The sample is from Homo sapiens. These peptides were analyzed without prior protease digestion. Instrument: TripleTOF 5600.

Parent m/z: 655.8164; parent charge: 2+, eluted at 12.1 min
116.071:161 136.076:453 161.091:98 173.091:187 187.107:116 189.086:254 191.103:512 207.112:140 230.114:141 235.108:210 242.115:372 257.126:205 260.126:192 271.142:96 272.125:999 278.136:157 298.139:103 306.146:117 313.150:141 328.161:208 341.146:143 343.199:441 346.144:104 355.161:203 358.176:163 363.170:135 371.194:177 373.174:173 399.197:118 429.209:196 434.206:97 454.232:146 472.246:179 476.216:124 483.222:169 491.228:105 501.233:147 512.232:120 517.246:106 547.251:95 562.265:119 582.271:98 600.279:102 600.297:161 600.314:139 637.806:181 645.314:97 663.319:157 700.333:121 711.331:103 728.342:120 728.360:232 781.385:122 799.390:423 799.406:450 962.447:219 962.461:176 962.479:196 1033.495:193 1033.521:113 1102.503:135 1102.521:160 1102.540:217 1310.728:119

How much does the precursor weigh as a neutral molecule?
Applying (m/z − 1.00728) × 2 yields 1309.618 Da.

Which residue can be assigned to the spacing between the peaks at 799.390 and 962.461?
The difference is 163.071, which corresponds to tyrosine (Y), residue mass 163.063.

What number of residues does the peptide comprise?
Peptide length = 14 residues.

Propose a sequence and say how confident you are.
VGDVTGAQAYASTA, 0.99

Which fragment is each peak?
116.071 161 ?
136.076 453 immonium Y
161.091 98 ?
173.091 187 y2-H2O
187.107 116 ?
189.086 254 ?
191.103 512 y2
207.112 140 ?
230.114 141 internal-TGA
235.108 210 ?
242.115 372 ?
257.126 205 internal-GAQ
260.126 192 y3-H2O
271.142 96 internal-AQA
272.125 999 b3
278.136 157 y3
298.139 103 ?
306.146 117 internal-AYA
313.150 141 ?
328.161 208 internal-GAQA
341.146 143 ?
343.199 441 a4
346.144 104 ?
355.161 203 ?
358.176 163 internal-TGAQ
363.170 135 internal-QAY
371.194 177 b4
373.174 173 internal-GDVT
399.197 118 ?
429.209 196 ?
434.206 97 internal-AQAY
454.232 146 b5-H2O
472.246 179 b5
476.216 124 ?
483.222 169 ?
491.228 105 ?
501.233 147 ?
512.232 120 y5
517.246 106 ?
547.251 95 ?
562.265 119 ?
582.271 98 ?
600.279 102 ?
600.297 161 b7
600.314 139 ?
637.806 181 ?
645.314 97 ?
663.319 157 ?
700.333 121 ?
711.331 103 y7
728.342 120 ?
728.360 232 b8
781.385 122 b9-H2O
799.390 423 b9
799.406 450 ?
962.447 219 ?
962.461 176 b10
962.479 196 ?
1033.495 193 b11
1033.521 113 ?
1102.503 135 ?
1102.521 160 b12-H2O
1102.540 217 ?
1310.728 119 ?

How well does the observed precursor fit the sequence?
The calculated m/z comes out at 655.8148, for an error of +2.5 ppm.

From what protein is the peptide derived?
Interferon-induced transmembrane protein 2 (IFITM2, Q01629), residues 89 to 102; number of other genes with the same peptide: 2.

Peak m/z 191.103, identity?
The peak at m/z 191.103 is y2: the last 2 residues (TA), charge 1+.

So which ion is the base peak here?
m/z 272.125 is assigned as b3, that is, the first 3 residues (VGD), charge 1+.